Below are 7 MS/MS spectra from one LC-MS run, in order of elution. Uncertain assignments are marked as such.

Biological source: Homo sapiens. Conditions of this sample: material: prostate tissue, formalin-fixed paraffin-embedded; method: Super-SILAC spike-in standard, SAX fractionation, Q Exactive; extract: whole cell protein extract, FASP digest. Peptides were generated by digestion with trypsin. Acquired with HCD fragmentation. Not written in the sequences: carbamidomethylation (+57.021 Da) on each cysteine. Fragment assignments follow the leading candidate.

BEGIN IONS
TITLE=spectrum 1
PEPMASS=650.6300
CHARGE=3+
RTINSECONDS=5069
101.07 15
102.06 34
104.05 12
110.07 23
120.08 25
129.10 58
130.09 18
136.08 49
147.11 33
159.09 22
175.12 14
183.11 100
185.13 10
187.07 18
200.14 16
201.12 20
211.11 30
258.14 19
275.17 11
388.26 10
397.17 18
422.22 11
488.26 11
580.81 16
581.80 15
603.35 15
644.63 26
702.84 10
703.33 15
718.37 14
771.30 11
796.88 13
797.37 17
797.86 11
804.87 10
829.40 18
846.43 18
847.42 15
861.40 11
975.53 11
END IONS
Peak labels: 147.11 is y1 +K, 275.17 is y2 +Q, 388.26 is y3 +L, 603.35 is y5 +SQ, 718.37 is y6 +D, 846.43 is y7 +Q, 580.81 is y9²⁺ +WK, 702.84 is y11²⁺ +ED, 796.88 is y13²⁺ +GM, 861.40 is y14²⁺ +E, 129.10 is y1-H2O, 130.09 is y1-NH3, 258.14 is y2-NH3, 211.11 is b2-H2O, 397.17 is b4-H2O, 102.06 is a1, 201.12 is a2, 644.63 is precursor-H2O³⁺, 187.07 is internal-EG, 101.07 is Q immonium, 104.05 is M immonium, 159.09 is W immonium, 703.33 is y11²⁺ 13C, 797.37 is y13²⁺ 13C
Candidates:
  Q[Deamidated]VEGMEDWKQDSQLQK 45%
  QVEGMEDWKQDSQLQK selected as M+1 40%

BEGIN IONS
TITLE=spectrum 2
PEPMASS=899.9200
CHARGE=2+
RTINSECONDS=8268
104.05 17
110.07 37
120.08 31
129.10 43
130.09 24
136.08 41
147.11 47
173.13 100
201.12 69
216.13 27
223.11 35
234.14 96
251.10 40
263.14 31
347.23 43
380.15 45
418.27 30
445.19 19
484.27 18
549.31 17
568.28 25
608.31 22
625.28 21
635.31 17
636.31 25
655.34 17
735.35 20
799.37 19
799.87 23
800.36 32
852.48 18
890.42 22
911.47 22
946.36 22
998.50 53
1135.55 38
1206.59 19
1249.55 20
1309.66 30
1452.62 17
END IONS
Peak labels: 147.11 is y1 +K, 234.14 is y2 +S, 347.23 is y3 +L, 418.27 is y4 +A, 549.31 is y5 +M, 911.47 is y8 +SFQ, 998.50 is y9 +S, 1135.55 is y10 +H, 568.28 is y10²⁺, 1206.59 is y11 +A, 799.37 is y14²⁺ +EDF, 201.12 is b2 +SI, 445.19 is b4 +ED, 800.36 is b7 +FAH, 1249.55 is b11, 625.28 is b11²⁺, 129.10 is y1-H2O, 130.09 is y1-NH3, 216.13 is y2-H2O, 173.13 is a2, 890.42 is precursor-H2O²⁺, 104.05 is M immonium, 110.07 is H immonium, 120.08 is F immonium, 799.87 is y14²⁺ 13C
Candidates:
  SIEDFAHSSFQMALSK selected as M+1 90%
Bond coverage: 11 of 15

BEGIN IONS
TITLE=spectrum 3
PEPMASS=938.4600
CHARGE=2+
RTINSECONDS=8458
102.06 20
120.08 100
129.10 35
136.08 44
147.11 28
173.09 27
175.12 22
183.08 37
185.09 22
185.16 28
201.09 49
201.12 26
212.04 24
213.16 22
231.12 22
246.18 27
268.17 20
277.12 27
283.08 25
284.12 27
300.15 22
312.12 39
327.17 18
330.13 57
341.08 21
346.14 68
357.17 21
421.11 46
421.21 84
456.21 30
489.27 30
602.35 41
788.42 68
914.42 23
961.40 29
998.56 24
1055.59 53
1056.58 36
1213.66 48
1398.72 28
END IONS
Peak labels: 147.11 is y1 +K, 246.18 is y2 +V, 489.27 is y4 +NE, 602.35 is y5 +L, 788.42 is y6 +W, 998.56 is y8 +PI, 1055.59 is y9 +G, 1213.66 is y11 +GT, 201.09 is b2 +EA, 330.13 is b3 +E, 129.10 is y1-H2O, 183.08 is b2-H2O, 312.12 is b3-H2O, 102.06 is a1, 173.09 is a2, 268.17 is internal-GPI, 277.12 is internal-EF, 357.17 is internal-LNE, 120.08 is F immonium
Candidates:
  EAEFGQ[Deamidated]GTGPIWLNEVK 55%
  EAEFGQGTGPIWLNEVK selected as M+1 40%

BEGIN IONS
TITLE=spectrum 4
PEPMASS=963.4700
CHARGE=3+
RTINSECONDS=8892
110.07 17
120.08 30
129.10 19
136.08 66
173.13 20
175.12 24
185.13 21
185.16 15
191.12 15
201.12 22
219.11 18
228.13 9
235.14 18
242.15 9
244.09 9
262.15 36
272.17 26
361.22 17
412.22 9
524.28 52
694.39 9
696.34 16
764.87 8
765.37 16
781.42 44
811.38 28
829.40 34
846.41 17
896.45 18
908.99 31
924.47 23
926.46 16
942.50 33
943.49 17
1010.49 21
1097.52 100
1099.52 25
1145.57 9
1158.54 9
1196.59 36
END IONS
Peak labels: 175.12 is y1 +R, 262.15 is y2 +S, 361.22 is y3 +V, 524.28 is y4 +Y, 694.39 is y6 +GI, 781.42 is y7 +S, 896.45 is y8 +D, 1010.49 is y9 +N, 1097.52 is y10 +S, 1196.59 is y11 +V, 412.22 is b5, 942.50 is b10, 228.13 is internal-NI, 244.09 is internal-DQ, 120.08 is F immonium, 136.08 is Y immonium
Candidates:
  GPSGLGFNIVGGTDQQYVSNDSGIYVSR selected as M+1 90%
Bond coverage: 12 of 27

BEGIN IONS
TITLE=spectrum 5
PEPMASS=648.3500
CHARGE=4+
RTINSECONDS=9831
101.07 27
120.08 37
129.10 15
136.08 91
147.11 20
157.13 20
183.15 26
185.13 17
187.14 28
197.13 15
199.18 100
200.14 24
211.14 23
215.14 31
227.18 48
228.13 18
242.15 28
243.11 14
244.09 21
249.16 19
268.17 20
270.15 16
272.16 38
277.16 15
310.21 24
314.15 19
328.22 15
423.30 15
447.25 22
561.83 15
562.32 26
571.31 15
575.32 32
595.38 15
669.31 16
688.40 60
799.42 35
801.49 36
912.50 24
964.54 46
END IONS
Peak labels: 147.11 is y1 +K, 447.25 is y4 +NSV, 575.32 is y5 +Q, 688.40 is y6 +L, 801.49 is y7 +L, 964.54 is y8 +Y, 227.18 is b2 +II, 328.22 is b3 +T, 129.10 is y1-H2O, 310.21 is b3-H2O, 423.30 is b4-H2O, 199.18 is a2, 187.14 is internal-IT-CO, 197.13 is internal-IT-H2O, 215.14 is internal-IT, 242.15 is internal-QI, 243.11 is internal-QN, 244.09 is internal-QD, 249.16 is internal-YL-CO, 272.16 is internal-ITG, 277.16 is internal-YL, 101.07 is Q immonium, 136.08 is Y immonium
Candidates:
  IITITGTQDQIQN[Deamidated]AQYLLQNSVK 20%
  IITITGTQDQIQ[Deamidated]NAQYLLQNSVK 15%
  IITITGTQDQ[Deamidated]IQNAQYLLQNSVK 15%
  IITITGTQ[Deamidated]DQIQNAQYLLQNSVK 15%

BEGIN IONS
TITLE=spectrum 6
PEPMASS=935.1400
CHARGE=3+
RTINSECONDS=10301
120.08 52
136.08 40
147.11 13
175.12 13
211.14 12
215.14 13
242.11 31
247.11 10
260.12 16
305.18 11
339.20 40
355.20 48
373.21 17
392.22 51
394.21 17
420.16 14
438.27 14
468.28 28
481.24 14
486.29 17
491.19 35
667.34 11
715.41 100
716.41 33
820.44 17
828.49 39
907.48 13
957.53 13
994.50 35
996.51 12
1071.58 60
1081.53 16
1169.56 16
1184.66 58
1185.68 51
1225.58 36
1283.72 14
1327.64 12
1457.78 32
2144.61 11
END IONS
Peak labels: 147.11 is y1 +K, 305.18 is y3 +GT, 392.22 is y4 +S, 820.44 is y8, 907.48 is y9 +S, 994.50 is y10 +S, 1081.53 is y11 +S, 1225.58 is y13 +GS, 260.12 is b3 +SAT, 373.21 is b4 +L, 486.29 is b5 +L, 242.11 is b3-H2O, 355.20 is b4-H2O, 468.28 is b5-H2O, 211.14 is internal-PL, 215.14 is internal-TL, 339.20 is internal-QPL, 438.27 is internal-PLQV, 120.08 is F immonium, 136.08 is Y immonium
Candidates:
  SATLLYDQPLQVFTGSSSSSDLISGTK selected as M+1 90%
Bond coverage: 11 of 26

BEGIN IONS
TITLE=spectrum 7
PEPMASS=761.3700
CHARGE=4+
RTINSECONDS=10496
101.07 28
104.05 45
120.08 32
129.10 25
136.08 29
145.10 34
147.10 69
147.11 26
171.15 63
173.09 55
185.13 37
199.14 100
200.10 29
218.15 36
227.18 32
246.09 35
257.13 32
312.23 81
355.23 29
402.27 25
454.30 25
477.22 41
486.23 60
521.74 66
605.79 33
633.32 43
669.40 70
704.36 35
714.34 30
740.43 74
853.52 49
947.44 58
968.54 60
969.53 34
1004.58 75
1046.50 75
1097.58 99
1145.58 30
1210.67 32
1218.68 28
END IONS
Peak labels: 147.11 is y1 +K, 633.32 is y6, 704.36 is y7 +A, 947.44 is y9 +DQ, 1046.50 is y10 +V, 1145.58 is y11 +V, 257.13 is b2 +QQ, 714.34 is b7, 129.10 is y1-H2O, 101.07 is a1
Candidates:
  QQVEGTAQEAVSAAGAAAQ[Deamidated]QVVDQATEAGQK 35%
  QQVEGTAQEAVSAAGAAAQQ[Deamidated]VVDQATEAGQK 30%
  QQVEGTAQEAVSAAGAAAQQVVDQATEAGQK selected as M+1 15%
  QQVEGTAQ[Deamidated]EAVSAAGAAAQQVVDQATEAGQK 5%